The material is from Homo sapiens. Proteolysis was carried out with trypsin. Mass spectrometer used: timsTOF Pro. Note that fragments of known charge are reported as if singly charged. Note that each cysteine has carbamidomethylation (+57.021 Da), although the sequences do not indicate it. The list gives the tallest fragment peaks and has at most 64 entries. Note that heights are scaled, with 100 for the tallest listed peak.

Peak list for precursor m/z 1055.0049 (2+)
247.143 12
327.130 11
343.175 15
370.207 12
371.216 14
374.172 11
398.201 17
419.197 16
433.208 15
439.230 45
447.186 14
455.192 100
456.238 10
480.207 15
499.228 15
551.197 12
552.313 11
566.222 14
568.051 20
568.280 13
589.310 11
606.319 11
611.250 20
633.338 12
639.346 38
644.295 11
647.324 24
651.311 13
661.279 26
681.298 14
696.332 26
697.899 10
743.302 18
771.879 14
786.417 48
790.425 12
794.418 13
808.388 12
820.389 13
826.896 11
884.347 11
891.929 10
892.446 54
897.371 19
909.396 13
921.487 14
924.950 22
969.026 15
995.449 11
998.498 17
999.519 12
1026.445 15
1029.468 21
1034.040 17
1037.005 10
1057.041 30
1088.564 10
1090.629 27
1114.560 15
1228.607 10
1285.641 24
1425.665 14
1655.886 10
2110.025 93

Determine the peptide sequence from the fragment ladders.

The precursor at m/z 1055.0049 with charge 2+ has a neutral mass of 2107.995 Da.

y ions read from the C-terminal end; the starting point is water plus a proton (19.018):
y ion 439.230: +420.212 = unidentified residues
y ion 552.313: +113.083 = L/I
y ion 639.346: +87.033 = S
y ion 786.417: +147.071 = F
y ion 999.519: +213.102 = a gap, perhaps N + V
y ion 1114.560: +115.041 = D
y ion 1228.607: +114.047 = N
y ion 1285.641: +57.034 = G
The gap from the last y ion to the whole peptide (MH+) is 823.36, which corresponds to unidentified residues

In the b series, reading runs from the N-terminus and begins at a proton (1.007):
b2 327.130: +326.123 = maybe Y + Y
b3 455.192: +128.062 = Q
b4 568.280: +113.088 = L/I
b5 696.332: +128.052 = Q
b ion 995.449: +299.117 = unidentified residues

From b 696.332, y 1285.641 and the neutral mass: 128.04 = Q

From these steps alone: [326.123]QLQQGND[213.102]FSL[420.212]. L is written for L/I.

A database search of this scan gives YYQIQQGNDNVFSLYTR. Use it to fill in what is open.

326.123: YY, 326.127 by calculation
213.102: NV, 213.111 by calculation
420.212: YTR, 420.212 by calculation
Calculated mass 2107.996 Da; observed 2107.995 Da.

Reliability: confident
Assignments:
439.23: y3+
552.31: y4+
639.35: y5+
786.42: y6+
999.52: y8+
1114.56: y9+
1228.61: y10+
1285.64: y11+
891.93: y15++
327.13: b2+
455.19: b3+
568.28: b4+
696.33: b5+
995.45: b8+
370.21: int QIQ